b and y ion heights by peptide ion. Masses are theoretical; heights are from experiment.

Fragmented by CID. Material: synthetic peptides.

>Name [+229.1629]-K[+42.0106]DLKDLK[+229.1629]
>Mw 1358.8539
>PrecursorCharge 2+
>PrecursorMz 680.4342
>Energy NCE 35
#Product m/z  norm. int.  Ion
376.276  0.42  y1
400.276  0.11  b1
436.258  0.02  b5 2+
480.800  0.03  y6 2+
489.360  1.00  y2
492.800  0.13  b6 2+
515.303  0.18  b2
604.387  0.17  y3
628.387  0.11  b3
732.482  0.08  y4
756.482  0.14  b4
845.566  0.13  y5
871.509  0.79  b5
960.593  0.08  y6
984.593  0.19  b6

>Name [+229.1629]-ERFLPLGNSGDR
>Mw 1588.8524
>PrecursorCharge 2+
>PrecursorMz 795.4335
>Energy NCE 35
#Product m/z  norm. int.  Ion
359.213  0.05  b1
515.314  0.09  b2
538.280  0.01  y10 2+
548.242  0.01  y5
578.837  0.02  b8 2+
605.264  0.05  y6
616.331  0.35  y11 2+
622.353  0.02  b9 2+
650.864  0.02  b10 2+
662.382  0.05  b3
708.378  0.87  b11 2+
718.348  0.18  y7
775.466  0.12  b4
815.401  0.10  y8
928.485  0.07  y9
985.603  0.04  b6
1042.625  0.02  b7
1075.553  0.15  y10
1156.668  0.04  b8
1231.654  0.01  y11
1243.700  0.01  b9
1415.748  1.00  b11

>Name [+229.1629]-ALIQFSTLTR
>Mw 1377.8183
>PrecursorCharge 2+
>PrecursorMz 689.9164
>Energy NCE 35
#Product m/z  norm. int.  Ion
276.167  0.05  y2
301.207  0.70  b1
389.251  0.05  y3
414.291  1.00  b2
490.298  0.08  y4
527.375  0.77  b3
577.330  0.28  y5
655.434  0.99  b4
724.399  0.46  y6
802.502  0.44  b5
852.457  0.88  y7
889.534  0.30  b6
965.541  0.86  y8
990.582  0.26  b7
1078.625  0.81  y9
1103.666  0.19  b8
1204.714  0.25  b9

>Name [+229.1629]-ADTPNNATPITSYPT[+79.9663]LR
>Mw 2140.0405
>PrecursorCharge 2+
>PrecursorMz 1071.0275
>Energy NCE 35
#Product m/z  norm. int.  Ion
301.207  0.02  b1
416.234  0.48  b2
469.217  0.07  y3
515.752  0.02  y8 2+
517.282  0.16  b3
564.278  0.02  y9 2+
566.270  0.09  y4
614.335  0.07  b4
614.802  0.03  y10 2+
650.321  0.02  y11 2+
707.342  0.04  y12 2+
728.378  0.18  b5
729.333  0.14  y5
764.364  0.06  y13 2+
812.890  0.08  y14 2+
816.365  0.10  y6
842.421  0.29  b6
863.414  0.05  y15 2+
913.458  0.57  b7
917.413  0.12  y7
920.927  0.09  y16 2+
1014.505  1.00  b8
1030.497  0.59  y8
1111.558  0.04  b9
1127.550  0.25  y9
1224.642  0.25  b10
1228.597  0.16  y10
1299.634  0.07  y11
1325.690  0.15  b11
1412.722  0.06  b12
1413.677  0.11  y12
1527.720  0.23  y13
1575.785  0.29  b13
1624.773  0.18  y14
1672.838  0.02  b14
1725.821  0.25  y15
1840.848  0.03  y16
1853.852  0.04  b15
1966.936  0.14  b16

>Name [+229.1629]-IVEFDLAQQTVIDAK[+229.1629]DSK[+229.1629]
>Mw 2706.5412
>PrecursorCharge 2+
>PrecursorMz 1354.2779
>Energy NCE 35
#Product m/z  norm. int.  Ion
376.276  0.01  y1
442.323  0.05  b2
463.308  0.27  y2
571.365  0.13  b3
578.335  0.06  y3
717.932  0.02  y9 2+
718.434  0.10  b4
781.961  0.01  y10 2+
833.461  0.66  b5
845.991  0.05  y11 2+
881.509  0.05  y12 2+
935.593  0.09  y4
938.051  0.23  y13 2+
946.545  0.21  b6
995.565  0.04  y14 2+
1006.630  1.00  y5
1017.582  0.30  b7
1065.614  0.06  b15 2+
1069.099  0.09  y15 2+
1121.657  0.41  y6
1123.128  0.28  b16 2+
1133.620  0.06  y16 2+
1145.640  0.23  b8
1166.644  0.07  b17 2+
1183.154  0.10  y17 2+
1234.741  0.35  y7
1273.699  0.37  b9
1333.809  0.23  y8
1374.747  0.14  b10
1434.857  0.27  y9
1473.815  0.12  b11
1562.915  0.16  y10
1586.899  0.33  b12
1690.974  0.18  y11
1701.926  0.70  b13
1762.011  0.24  y12
1772.963  0.06  b14
1875.095  0.37  y13
1990.122  0.15  y14

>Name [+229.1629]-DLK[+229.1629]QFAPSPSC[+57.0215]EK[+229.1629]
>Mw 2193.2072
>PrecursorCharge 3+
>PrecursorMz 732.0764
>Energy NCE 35
#Product m/z  norm. int.  Ion
345.197  0.07  b1
376.276  0.09  y1
408.273  0.05  b3 2+
425.221  0.22  y5 2+
458.281  0.05  b2
468.737  0.01  y6 2+
472.302  0.16  b4 2+
505.318  0.06  y2
517.263  0.15  y7 2+
545.837  0.48  b5 2+
552.781  0.05  y8 2+
581.355  1.00  b6 2+
629.882  0.09  b7 2+
665.349  0.11  y3
673.398  0.42  b8 2+
721.924  0.01  b9 2+
752.381  0.07  y4
765.440  0.03  b10 2+
815.539  0.02  b3
845.455  0.01  b11 2+
849.434  0.30  y5
868.974  0.03  y11 2+
909.977  0.06  b12 2+
925.516  0.12  y12 2+
936.466  0.07  y6
943.598  0.03  b4
1033.519  0.59  y7
1090.666  0.05  b5
1104.556  0.10  y8
1161.703  0.18  b6
1251.624  0.02  y9
1345.788  0.03  b8

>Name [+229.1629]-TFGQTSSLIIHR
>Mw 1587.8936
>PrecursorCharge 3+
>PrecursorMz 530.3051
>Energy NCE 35
#Product m/z  norm. int.  Ion
156.593  0.04  y2 2+
175.119  0.19  y1
213.135  0.04  y3 2+
269.677  0.11  y4 2+
312.178  0.29  y2
326.219  0.05  y5 2+
331.218  0.09  b1
369.735  0.15  y6 2+
413.251  0.23  y7 2+
425.262  1.00  y3
463.775  0.20  y8 2+
478.286  0.29  b2
535.308  0.24  b3
538.346  0.97  y4
556.315  0.16  y10 2+
629.849  0.25  y11 2+
651.430  0.48  y5
663.366  0.58  b4
707.898  0.42  b11 2+
738.462  0.54  y6
764.414  0.23  b5
825.494  0.27  y7
851.446  0.10  b6
926.542  0.08  y8
938.478  0.14  b7
1051.562  0.14  b8
1164.646  0.03  b9
1277.730  0.04  b10

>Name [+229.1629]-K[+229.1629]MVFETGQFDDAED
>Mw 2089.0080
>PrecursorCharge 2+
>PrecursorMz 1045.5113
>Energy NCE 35
#Product m/z  norm. int.  Ion
587.428  0.06  b1
626.362  0.04  b7 2+
690.391  0.19  b8 2+
711.247  0.01  y6
718.469  0.06  b2
763.926  0.12  b9 2+
817.537  0.11  b3
821.439  0.52  b10 2+
878.953  1.00  b11 2+
896.327  0.01  y8
914.471  0.33  b12 2+
964.605  0.13  b4
978.992  0.54  b13 2+
997.375  0.02  y9
1093.648  0.15  b5
1194.696  0.08  b6
1251.717  0.04  b7
1273.485  0.01  y11
1379.776  0.08  b8
1526.844  0.02  b9

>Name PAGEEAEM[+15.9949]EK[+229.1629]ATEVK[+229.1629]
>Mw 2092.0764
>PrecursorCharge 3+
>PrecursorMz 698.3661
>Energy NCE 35
#Product m/z  norm. int.  Ion
226.119  0.07  b3
355.161  0.21  b4
376.276  0.42  y1
475.344  0.65  y2
484.204  0.21  b5
555.241  0.16  b6
567.368  0.56  y6 2+
604.387  0.65  y3
631.890  0.33  y7 2+
659.313  0.84  b10 2+
684.284  0.30  b7
705.434  0.72  y4
745.356  0.30  b12 2+
769.929  0.74  y9 2+
776.472  0.58  y5
805.447  0.93  y10 2+
809.877  0.51  b13 2+
831.319  0.07  b8
859.411  0.23  b14 2+
869.969  0.74  y11 2+
934.490  0.14  y12 2+
960.362  0.21  b9
963.001  1.00  y13 2+
998.519  0.33  y14 2+